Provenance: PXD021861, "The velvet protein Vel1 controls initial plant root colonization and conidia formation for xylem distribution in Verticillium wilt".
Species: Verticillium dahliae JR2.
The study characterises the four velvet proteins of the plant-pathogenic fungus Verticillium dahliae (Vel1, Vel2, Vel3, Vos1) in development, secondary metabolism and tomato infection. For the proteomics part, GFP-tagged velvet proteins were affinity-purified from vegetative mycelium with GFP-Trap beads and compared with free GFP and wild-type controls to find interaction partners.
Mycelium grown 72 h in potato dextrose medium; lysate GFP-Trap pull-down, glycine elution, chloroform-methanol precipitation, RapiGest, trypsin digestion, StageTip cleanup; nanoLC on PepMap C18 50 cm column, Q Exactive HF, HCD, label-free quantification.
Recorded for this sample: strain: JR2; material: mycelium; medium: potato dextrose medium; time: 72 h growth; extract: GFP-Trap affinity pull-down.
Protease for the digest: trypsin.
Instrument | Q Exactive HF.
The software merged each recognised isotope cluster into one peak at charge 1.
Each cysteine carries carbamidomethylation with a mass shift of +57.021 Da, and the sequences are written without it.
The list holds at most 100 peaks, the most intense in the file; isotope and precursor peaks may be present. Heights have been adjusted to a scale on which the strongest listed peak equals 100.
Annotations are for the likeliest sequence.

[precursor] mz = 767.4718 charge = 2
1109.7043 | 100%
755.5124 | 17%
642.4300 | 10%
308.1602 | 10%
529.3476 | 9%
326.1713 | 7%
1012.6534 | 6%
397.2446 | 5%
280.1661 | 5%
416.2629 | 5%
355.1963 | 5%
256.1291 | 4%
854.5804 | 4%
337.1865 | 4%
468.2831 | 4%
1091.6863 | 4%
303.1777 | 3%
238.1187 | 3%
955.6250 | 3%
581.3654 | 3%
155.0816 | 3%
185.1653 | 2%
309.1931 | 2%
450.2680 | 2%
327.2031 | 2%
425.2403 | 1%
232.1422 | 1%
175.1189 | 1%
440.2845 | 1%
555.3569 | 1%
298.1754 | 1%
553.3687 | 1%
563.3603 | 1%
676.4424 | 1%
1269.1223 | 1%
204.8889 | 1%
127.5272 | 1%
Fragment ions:
y(1): 175.12
y(2): 232.14
y(3): 303.18
y(4): 416.26
y(5): 529.35
y(6): 642.43
y(7): 755.51
y(8): 854.58
y(9): 955.63
y(10): 1012.65
y(11): 1109.70
y(11) 2+: 555.36
b(3): 326.17
b(4): 425.24
y(11)-H2O: 1091.69
b(3)-H2O: 308.16
a(3): 298.18
a(4): 397.24
internal PG: 155.08
internal PGT-H2O: 238.12
internal PGT: 256.13
internal VPGT: 355.20
internal PGTVL: 468.28
internal PGTVLI: 581.37
Top candidate: [Gln->pyro-Glu]-QTLVPGTVLILLAGR
Chance of being right: 0.99
Modified residues: cyclisation to pyroglutamate on the N-terminus
Chemical formula: C71H124N18O19
Theoretical neutral mass: 1532.9290 Da
Error: +0.0 ppm
Backbone bonds with an ion: 12 of 14
Organism: Verticillium dahliae
Observed mass: 1532.929 Da
Residues whose order the peaks leave open: Q1-L3